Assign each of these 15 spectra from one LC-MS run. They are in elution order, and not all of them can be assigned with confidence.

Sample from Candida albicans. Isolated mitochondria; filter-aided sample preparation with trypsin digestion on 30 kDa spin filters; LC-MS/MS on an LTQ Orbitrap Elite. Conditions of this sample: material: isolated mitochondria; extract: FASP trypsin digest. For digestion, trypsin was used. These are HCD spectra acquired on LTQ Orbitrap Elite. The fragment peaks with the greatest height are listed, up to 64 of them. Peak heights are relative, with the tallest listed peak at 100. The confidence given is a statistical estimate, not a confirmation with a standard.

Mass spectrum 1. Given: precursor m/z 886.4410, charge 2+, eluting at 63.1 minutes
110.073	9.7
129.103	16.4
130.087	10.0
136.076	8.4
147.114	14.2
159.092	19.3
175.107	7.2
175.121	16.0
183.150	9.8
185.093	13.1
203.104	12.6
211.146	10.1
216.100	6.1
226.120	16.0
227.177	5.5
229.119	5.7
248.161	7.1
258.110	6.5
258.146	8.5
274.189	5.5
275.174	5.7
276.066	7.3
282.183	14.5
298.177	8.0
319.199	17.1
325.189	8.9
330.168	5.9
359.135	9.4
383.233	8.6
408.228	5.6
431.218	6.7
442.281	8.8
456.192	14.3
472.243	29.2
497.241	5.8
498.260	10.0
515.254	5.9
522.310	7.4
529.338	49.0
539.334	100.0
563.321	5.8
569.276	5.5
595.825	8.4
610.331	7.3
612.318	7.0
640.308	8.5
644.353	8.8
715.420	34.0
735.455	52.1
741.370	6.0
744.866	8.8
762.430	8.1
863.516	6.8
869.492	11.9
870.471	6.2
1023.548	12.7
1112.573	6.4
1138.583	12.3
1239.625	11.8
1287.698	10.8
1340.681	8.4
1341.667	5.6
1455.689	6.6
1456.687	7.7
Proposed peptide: TTLDTTDC[+57.0215]QPVPPAVR at M+1
Est. probability: 0.99
Fragment matches:
175.121 y1
274.189 y2
442.281 y4
539.334 y5
735.455 y7
863.516 y8
1023.548 y9
1138.583 y10
1239.625 y11
1340.681 y12
1455.689 y13
203.104 b2
431.218 b4
522.310 y5-NH3
185.093 b2-H2O
298.177 b3-H2O
175.107 a2
325.189 QPV internal
330.168 TLD internal
1456.687 y13 iso1

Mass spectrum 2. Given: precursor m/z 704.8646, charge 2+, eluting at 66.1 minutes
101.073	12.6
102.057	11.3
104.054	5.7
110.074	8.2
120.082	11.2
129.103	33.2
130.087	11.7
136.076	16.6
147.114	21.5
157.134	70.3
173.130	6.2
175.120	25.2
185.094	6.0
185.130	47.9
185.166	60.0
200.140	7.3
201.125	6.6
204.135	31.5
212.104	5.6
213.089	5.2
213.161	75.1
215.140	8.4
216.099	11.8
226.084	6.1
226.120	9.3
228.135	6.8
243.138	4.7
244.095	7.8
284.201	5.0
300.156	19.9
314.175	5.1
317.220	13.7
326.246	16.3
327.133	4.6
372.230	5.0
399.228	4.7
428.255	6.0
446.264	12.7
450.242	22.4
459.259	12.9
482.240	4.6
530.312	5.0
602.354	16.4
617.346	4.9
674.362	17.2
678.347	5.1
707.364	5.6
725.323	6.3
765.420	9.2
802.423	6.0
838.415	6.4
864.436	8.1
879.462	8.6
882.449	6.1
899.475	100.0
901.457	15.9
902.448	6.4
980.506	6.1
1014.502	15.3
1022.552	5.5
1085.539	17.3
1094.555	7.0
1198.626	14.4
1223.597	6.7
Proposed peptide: ALENTNYGVEIGK at M+1
Est. probability: 0.99
Fragment matches:
147.114 y1
204.135 y2
317.220 y3
446.264 y4
602.354 y6
765.420 y7
879.462 y8
980.506 y9
1094.555 y10
1223.597 y11
185.130 b2
314.175 b3
129.103 y1-H2O
130.087 y1-NH3
428.255 y4-H2O
157.134 a2
300.156 EIG internal
399.228 GVEI internal
136.076 imm. Y

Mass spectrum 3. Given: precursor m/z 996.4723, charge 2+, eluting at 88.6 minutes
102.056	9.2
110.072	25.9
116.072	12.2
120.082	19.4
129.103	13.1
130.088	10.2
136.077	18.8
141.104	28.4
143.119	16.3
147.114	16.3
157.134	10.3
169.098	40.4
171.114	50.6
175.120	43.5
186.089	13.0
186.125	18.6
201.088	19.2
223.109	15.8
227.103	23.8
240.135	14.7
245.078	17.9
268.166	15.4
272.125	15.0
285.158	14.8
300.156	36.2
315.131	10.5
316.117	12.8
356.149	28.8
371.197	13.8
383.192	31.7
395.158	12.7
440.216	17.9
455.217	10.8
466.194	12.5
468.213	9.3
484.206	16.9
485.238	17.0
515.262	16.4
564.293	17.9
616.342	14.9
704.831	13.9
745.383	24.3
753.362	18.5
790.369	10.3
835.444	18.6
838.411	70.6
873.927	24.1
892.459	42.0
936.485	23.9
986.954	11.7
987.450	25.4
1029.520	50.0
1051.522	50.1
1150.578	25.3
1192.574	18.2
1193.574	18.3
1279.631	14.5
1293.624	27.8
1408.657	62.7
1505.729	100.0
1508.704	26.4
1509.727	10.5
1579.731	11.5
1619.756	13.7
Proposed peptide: EDAPAVDTYHFEQAIER at M+1
Est. probability: 0.99
Fragment matches:
175.120 y1
616.342 y5
745.383 y6
892.459 y7
1029.520 y8
515.262 y8++
1192.574 y9
1293.624 y10
1408.657 y11
704.831 y11++
838.411 y14++
873.927 y15++
245.078 b2
316.117 b3
484.206 b5
395.158 b4-H2O
466.194 b5-H2O
102.056 a1
986.954 precursor-H2O++
987.450 precursor-NH3++
141.104 AP-CO internal
143.119 AV-CO internal
169.098 AP internal
171.114 AV internal
240.135 APA internal
268.166 PAV internal
383.192 PAVD internal
110.072 imm. H
120.082 imm. F
136.077 imm. Y
1193.574 y9 iso1

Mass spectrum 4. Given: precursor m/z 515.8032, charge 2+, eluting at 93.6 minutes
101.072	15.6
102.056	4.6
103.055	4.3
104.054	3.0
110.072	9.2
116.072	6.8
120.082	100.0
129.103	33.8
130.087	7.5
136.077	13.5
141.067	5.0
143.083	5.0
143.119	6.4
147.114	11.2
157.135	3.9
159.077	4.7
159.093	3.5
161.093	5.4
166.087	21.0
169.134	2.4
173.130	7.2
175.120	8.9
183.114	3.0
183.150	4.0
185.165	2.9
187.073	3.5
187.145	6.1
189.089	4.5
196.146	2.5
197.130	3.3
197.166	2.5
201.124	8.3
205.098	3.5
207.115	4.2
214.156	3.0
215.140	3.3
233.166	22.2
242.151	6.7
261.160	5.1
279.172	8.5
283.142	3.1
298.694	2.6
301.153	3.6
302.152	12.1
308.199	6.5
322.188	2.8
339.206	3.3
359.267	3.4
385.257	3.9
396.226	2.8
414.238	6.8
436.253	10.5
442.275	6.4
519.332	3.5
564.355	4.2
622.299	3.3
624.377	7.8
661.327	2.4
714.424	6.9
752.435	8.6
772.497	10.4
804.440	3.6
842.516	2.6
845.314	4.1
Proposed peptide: STKPPIQLF
Est. probability: 0.99
Fragment matches:
166.087 y1
279.172 y2
714.424 y6
842.516 y7
189.089 b2
414.238 b4
624.377 b6
752.435 b7
261.160 y2-H2O
396.226 b4-H2O
161.093 a2
308.199 PPI internal
339.206 PIQ internal
101.072 imm. Q
120.082 imm. F

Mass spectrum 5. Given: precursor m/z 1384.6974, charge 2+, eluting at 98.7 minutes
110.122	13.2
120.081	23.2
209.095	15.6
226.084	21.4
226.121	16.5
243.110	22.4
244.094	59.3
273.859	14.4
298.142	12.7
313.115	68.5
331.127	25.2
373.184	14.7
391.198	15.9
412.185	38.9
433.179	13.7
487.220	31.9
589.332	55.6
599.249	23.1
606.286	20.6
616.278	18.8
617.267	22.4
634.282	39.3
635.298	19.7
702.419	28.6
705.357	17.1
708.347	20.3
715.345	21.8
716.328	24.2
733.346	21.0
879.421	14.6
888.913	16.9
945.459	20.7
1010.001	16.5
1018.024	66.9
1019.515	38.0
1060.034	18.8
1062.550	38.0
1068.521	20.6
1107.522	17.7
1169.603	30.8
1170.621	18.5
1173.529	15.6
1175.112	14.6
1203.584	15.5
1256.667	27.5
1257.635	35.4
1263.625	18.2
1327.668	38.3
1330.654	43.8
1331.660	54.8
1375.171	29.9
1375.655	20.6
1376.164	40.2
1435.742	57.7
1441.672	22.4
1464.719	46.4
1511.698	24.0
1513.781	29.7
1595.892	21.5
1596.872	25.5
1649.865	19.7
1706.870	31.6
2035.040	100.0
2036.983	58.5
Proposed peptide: NESVGFVPTMGALHAGHC[+57.0215]SLINQSIK at M+1
Est. probability: 0.90
Fragment matches:
589.332 y5
702.419 y6
1062.550 y9
1327.668 y12
1464.719 y13
2035.040 y19
1018.024 y19++
1169.603 y22++
244.094 b2
331.127 b3
487.220 b5
634.282 b6
733.346 b7
226.084 b2-H2O
313.115 b3-H2O
412.185 b4-H2O
616.278 b6-H2O
617.267 b6-NH3
715.345 b7-H2O
716.328 b7-NH3
1173.529 b12-NH3
705.357 a7
1375.171 precursor-H2O++
1375.655 precursor-NH3++
243.110 NQ internal
391.198 SVGF internal
120.081 imm. F
1376.164 precursor-NH3++ iso1

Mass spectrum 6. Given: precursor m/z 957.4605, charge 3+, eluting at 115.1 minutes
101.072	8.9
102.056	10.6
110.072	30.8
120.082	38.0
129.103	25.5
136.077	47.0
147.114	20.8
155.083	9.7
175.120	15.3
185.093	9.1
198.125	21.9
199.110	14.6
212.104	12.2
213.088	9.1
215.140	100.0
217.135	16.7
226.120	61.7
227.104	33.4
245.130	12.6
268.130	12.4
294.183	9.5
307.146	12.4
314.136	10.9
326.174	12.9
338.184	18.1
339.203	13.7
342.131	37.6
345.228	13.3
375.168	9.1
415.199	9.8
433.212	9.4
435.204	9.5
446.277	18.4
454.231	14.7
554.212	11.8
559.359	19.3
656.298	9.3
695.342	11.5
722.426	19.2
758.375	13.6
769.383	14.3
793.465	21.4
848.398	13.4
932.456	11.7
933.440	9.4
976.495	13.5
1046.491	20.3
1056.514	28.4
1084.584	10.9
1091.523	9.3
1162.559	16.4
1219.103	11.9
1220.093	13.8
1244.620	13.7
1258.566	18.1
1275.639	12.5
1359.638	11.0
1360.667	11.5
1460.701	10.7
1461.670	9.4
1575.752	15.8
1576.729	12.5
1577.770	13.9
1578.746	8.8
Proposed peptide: FPTSPEVPNYYGEILADKGDIQGAC[+57.0215]K at M+1
Est. probability: 0.85
Fragment matches:
147.114 y1
307.146 y2
435.204 y4
848.398 y8
976.495 y9
1091.523 y10
1162.559 y11
1275.639 y12
1056.514 y19++
1219.103 y22++
245.130 b2
433.212 b4
758.375 b7
129.103 y1-H2O
415.199 b4-H2O
1576.729 b14-H2O
217.135 a2
314.136 SPE internal
326.174 PEV internal
375.168 PNY internal
101.072 imm. Q
102.056 imm. E
120.082 imm. F
136.077 imm. Y

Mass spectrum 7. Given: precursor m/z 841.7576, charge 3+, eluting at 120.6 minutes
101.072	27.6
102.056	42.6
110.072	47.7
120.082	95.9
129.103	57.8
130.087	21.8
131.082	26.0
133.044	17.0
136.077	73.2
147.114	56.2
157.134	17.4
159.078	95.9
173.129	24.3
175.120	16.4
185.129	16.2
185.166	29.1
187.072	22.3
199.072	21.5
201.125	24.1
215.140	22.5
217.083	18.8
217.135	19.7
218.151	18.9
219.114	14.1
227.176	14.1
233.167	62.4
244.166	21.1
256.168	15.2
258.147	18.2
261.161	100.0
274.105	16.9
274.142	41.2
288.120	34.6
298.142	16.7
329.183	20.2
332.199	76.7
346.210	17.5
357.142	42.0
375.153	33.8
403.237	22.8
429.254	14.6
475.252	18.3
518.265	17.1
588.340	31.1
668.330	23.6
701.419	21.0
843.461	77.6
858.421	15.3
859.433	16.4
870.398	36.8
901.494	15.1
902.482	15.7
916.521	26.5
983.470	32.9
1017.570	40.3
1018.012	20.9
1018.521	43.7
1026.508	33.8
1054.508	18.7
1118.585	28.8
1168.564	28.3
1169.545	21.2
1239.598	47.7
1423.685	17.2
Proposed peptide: TGESISMVTSHDFITSQILEQAK at M+1
Est. probability: 0.99
Fragment matches:
147.114 y1
218.151 y2
346.210 y3
475.252 y4
588.340 y5
701.419 y6
916.521 y8
1017.570 y9
859.433 y15++
1018.012 y18++
159.078 b2
288.120 b3
375.153 b4
129.103 y1-H2O
130.087 y1-NH3
201.125 y2-NH3
329.183 y3-NH3
357.142 b4-H2O
131.082 a2
274.105 GES internal
101.072 imm. Q
102.056 imm. E
110.072 imm. H
120.082 imm. F
1018.521 y18++ iso1

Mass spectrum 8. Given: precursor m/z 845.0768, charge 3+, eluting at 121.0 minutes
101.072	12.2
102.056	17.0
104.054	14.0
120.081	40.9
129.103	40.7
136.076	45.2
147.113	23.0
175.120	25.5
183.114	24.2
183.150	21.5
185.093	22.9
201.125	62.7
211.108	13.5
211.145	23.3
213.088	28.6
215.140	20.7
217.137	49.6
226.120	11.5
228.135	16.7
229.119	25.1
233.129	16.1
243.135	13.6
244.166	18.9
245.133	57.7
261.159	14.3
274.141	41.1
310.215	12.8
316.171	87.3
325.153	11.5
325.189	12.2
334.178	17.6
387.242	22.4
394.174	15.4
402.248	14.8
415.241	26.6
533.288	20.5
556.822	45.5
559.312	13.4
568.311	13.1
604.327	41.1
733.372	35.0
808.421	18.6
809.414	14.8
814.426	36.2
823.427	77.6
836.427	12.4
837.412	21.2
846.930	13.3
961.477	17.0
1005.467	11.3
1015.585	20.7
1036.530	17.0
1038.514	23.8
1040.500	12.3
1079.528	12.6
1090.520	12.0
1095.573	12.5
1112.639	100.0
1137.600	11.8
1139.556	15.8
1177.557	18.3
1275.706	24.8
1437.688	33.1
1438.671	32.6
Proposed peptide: EVNNPLNDKAPYSEDLEAMLNR at M+1
Est. probability: 0.95
Fragment matches:
175.120 y1
402.248 y3
533.288 y4
604.327 y5
733.372 y6
961.477 y8
1090.520 y9
1177.557 y10
1437.688 y12
1038.514 y18++
229.119 b2
211.108 b2-H2O
325.153 b3-H2O
102.056 a1
201.125 a2
316.171 AML internal
325.189 NPL internal
568.311 PLNDK internal
104.054 imm. M
136.076 imm. Y

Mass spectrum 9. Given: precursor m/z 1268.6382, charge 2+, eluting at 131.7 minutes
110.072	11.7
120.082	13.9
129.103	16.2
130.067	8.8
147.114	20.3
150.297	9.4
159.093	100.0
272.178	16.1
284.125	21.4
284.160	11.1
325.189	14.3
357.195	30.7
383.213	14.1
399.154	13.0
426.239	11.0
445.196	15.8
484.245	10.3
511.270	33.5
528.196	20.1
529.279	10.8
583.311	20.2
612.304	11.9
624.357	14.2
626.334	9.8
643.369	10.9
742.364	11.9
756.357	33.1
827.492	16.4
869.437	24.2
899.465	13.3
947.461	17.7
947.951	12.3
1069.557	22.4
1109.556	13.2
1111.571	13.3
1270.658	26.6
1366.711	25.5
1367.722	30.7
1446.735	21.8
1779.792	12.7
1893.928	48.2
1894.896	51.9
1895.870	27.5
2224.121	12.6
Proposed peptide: GLWITAPGEDEPSITVIGSSNYTK at M+1
Est. probability: 0.90
Fragment matches:
147.114 y1
612.304 y5
756.357 y7
869.437 y8
1069.557 y10
1366.711 y13
1893.928 y18
947.461 y18++
357.195 b3
129.103 y1-H2O
626.334 y12-H2O++
624.357 b6-H2O
284.125 PGE internal
399.154 PGED internal
528.196 PGEDE internal
159.093 imm. W
1367.722 y13 iso1

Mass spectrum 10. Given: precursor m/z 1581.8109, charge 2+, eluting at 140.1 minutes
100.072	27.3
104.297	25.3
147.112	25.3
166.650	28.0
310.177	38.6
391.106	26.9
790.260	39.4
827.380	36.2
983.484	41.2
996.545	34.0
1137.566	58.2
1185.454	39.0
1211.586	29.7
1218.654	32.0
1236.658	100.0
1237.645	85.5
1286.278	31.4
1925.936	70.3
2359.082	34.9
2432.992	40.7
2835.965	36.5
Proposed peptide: ISVIGGHSGDTIVPLINYDAGVGVLSDSDYK at M+1
Est. probability: 0.60
Fragment matches:
147.112 y1
310.177 y2
827.380 y7
983.484 y9
1925.936 y18
1236.658 b13
1218.654 b13-H2O

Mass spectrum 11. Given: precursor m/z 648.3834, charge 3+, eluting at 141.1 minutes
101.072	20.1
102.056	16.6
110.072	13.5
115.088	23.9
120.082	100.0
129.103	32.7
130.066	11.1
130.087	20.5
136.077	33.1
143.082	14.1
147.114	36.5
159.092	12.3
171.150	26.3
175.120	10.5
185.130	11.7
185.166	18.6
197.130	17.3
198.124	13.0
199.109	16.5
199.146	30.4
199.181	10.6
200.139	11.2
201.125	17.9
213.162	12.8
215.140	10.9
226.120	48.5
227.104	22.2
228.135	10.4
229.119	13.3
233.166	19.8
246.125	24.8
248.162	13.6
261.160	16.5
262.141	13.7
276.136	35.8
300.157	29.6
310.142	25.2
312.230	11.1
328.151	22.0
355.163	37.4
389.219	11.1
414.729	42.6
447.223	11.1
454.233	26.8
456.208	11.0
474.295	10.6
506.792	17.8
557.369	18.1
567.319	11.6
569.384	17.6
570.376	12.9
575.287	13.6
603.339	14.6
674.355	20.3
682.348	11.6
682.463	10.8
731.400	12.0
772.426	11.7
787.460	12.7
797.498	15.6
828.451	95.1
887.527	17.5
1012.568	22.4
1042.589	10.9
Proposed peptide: FLGLTSVLVPQTEPVITK at M+1
Est. probability: 0.80
Fragment matches:
147.114 y1
248.162 y2
557.369 y5
787.460 y7
1012.568 y9
506.792 y9++
261.160 b2
129.103 y1-H2O
130.087 y1-NH3
233.166 a2
310.142 TEP-H2O internal
312.230 VLV internal
328.151 TEP internal
456.208 PQTE internal
101.072 imm. Q
102.056 imm. E
120.082 imm. F

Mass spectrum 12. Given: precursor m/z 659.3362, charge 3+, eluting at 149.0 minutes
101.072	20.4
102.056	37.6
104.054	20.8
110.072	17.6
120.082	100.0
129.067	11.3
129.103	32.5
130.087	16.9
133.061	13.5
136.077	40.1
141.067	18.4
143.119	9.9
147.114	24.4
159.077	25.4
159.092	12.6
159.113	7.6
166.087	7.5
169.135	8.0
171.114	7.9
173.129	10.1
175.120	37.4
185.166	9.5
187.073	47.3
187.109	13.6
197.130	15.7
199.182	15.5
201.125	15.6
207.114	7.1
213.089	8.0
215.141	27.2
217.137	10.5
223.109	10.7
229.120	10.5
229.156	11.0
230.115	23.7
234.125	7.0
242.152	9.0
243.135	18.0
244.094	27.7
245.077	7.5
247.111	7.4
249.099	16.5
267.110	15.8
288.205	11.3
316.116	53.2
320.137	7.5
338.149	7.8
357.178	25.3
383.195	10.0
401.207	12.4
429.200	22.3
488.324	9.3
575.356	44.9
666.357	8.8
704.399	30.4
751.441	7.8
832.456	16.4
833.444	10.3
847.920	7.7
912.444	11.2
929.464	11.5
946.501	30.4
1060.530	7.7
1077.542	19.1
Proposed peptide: ADEIIDQLMNQESSILR at M+1
Est. probability: 0.99
Fragment matches:
175.120 y1
288.205 y2
488.324 y4
575.356 y5
704.399 y6
832.456 y7
946.501 y8
1077.542 y9
187.073 b2
316.116 b3
429.200 b4
159.077 a2
401.207 a4
357.178 IDQ internal
101.072 imm. Q
102.056 imm. E
104.054 imm. M

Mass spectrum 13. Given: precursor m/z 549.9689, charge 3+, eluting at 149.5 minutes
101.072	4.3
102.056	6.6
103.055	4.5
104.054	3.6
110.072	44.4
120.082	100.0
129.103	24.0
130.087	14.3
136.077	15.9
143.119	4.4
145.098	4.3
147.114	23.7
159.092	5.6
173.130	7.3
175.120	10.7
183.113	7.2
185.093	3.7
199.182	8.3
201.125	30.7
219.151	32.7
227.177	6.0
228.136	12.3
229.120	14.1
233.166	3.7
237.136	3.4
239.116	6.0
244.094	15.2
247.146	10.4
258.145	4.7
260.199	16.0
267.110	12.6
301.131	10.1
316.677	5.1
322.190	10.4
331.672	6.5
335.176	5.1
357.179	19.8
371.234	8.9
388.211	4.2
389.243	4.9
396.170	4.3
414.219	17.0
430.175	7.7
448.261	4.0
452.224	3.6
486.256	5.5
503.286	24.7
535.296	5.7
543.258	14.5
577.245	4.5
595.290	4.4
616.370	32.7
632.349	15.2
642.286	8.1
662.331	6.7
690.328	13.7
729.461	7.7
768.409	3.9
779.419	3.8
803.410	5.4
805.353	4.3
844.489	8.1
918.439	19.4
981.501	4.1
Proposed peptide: IYHEFLDILNELK at M+1
Est. probability: 0.99
Fragment matches:
147.114 y1
260.199 y2
389.243 y3
503.286 y4
616.370 y5
729.461 y6
844.489 y7
414.219 b3
543.258 b4
690.328 b5
803.410 b6
918.439 b7
129.103 y1-H2O
130.087 y1-NH3
371.234 y3-H2O
486.256 y4-NH3
662.331 a5
199.182 IL-CO internal
201.125 LD-CO internal
227.177 IL internal
228.136 LN internal
229.120 LD internal
239.116 HE-CO internal
244.094 NE internal
267.110 HE internal
301.131 YH internal
357.179 LNE internal
430.175 YHE internal
577.245 YHEF internal
102.056 imm. E
110.072 imm. H
120.082 imm. F
136.077 imm. Y

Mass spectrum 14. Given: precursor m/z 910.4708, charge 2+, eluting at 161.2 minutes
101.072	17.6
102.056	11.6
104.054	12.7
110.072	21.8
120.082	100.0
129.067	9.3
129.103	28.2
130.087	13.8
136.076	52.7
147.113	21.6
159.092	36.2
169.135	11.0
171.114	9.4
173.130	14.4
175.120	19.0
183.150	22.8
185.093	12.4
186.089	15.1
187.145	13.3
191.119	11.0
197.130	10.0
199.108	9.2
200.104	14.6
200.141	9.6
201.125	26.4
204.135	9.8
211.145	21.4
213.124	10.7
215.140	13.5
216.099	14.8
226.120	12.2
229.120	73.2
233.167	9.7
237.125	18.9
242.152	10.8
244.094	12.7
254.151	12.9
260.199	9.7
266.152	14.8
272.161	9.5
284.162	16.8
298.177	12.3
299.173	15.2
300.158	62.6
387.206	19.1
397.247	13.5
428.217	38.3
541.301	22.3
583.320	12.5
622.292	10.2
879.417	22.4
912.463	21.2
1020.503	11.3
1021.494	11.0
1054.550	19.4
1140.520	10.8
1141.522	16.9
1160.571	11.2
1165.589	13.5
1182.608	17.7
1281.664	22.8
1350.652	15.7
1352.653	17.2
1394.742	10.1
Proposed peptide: LPSVETLGSVNVIC[+57.0215]SDK at M+2
Est. probability: 0.35
Next best: LPSVETLGSVN[+0.9840]VIC[+57.0215]SDK at M+1 0.10
A deamidated peptide is hard to tell from a heavier isotope of the unmodified one.
Fragment matches (top candidate):
147.113 y1
622.292 y5
1021.494 y9
211.145 b2
298.177 b3
397.247 b4
129.103 y1-H2O
130.087 y1-NH3
183.150 a2
102.056 imm. E

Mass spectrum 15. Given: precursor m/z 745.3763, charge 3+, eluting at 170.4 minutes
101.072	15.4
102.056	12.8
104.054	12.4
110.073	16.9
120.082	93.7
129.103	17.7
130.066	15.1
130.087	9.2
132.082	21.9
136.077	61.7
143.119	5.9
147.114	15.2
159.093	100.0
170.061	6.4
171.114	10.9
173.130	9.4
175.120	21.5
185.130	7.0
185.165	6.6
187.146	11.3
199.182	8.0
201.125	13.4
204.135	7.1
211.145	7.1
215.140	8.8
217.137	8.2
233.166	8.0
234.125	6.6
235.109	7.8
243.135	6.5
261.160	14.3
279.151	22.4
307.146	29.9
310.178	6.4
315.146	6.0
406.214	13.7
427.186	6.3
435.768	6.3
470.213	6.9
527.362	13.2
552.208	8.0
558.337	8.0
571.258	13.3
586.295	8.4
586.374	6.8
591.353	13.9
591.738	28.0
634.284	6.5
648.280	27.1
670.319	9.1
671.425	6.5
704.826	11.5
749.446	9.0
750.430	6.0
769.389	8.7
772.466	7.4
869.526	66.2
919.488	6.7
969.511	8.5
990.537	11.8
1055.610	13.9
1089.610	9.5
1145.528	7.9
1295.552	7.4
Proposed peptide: QDDLASSFWQWPTLNVGIR at M+1
Est. probability: 0.85
Fragment matches:
175.120 y1
558.337 y5
671.425 y6
772.466 y7
869.526 y8
1055.610 y9
101.072 a1
120.082 imm. F
159.093 imm. W